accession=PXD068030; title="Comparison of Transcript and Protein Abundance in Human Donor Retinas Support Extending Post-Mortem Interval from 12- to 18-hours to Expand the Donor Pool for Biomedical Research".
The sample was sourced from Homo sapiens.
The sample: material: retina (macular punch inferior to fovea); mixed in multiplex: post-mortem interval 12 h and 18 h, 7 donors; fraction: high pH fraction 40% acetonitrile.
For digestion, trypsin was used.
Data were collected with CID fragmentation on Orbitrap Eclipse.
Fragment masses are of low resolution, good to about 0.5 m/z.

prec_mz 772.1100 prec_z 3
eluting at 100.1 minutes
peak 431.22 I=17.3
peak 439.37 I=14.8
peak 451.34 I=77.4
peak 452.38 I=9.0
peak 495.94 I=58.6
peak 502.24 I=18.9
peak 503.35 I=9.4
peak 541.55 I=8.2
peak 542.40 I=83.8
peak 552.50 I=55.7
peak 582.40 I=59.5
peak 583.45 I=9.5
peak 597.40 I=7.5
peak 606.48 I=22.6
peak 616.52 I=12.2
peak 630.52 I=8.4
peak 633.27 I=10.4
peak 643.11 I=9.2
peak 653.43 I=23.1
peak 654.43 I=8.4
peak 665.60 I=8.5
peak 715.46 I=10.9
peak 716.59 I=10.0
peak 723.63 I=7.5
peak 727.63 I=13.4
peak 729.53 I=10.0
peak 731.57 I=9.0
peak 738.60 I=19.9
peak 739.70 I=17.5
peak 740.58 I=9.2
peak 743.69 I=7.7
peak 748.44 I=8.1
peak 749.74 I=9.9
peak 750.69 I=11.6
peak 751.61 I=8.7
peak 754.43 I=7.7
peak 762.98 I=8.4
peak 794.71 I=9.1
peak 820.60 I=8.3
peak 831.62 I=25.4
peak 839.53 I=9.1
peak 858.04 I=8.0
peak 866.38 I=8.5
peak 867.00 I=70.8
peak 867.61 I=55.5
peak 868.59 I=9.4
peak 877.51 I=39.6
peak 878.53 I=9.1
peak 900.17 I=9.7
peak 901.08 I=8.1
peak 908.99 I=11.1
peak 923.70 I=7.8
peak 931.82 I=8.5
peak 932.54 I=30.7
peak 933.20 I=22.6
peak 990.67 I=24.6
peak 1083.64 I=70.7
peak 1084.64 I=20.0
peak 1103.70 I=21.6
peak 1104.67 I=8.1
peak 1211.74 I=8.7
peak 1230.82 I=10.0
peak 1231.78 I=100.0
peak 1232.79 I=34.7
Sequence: (tmtpro)-VVGPYGLLQPFADAMK(tmtpro)
Confidence: 0.99
Not ruled out: none close
Mods: a TMTpro tag on the N-terminus and a TMTpro tag on K16
Monoisotopic mass: 2313.3052 Da
Precursor mass error: +1.3 ppm
Share of listed intensity explained: 71%
Cleavages seen: 8 of 15
Source protein: NADH-ubiquinone oxidoreductase chain 1 (MT-ND1, P03886)
Protein positions: 39-54
Species: Homo sapiens
Precursor neutral mass: 2313.308 Da
Interpreted peaks:
y1: 451.34
y1 isotope: 452.38
b7^2: 495.94
b3-H2O or y7^2: 542.40
b8^2: 552.50
y2: 582.40
y2 isotope: 583.45
y8-H2O^2: 597.40
y8^2: 606.48
b9^2: 616.52
y3: 653.43
y3 isotope: 654.43
b11-H2O^2: 729.53
b11^2: 738.60
b5 or y12-H2O^2: 820.60
b13^2: 831.62
y5: 839.53
b14-H2O^2: 858.04
b14^2: 867.00
b6: 877.51
b6 isotope: 878.53
b15-H2O^2: 923.70
b15^2: 932.54
b7: 990.67
y7: 1083.64
y7 isotope: 1084.64
b8: 1103.70
b8 isotope: 1104.67
y8: 1211.74
b9: 1231.78
b9 isotope: 1232.79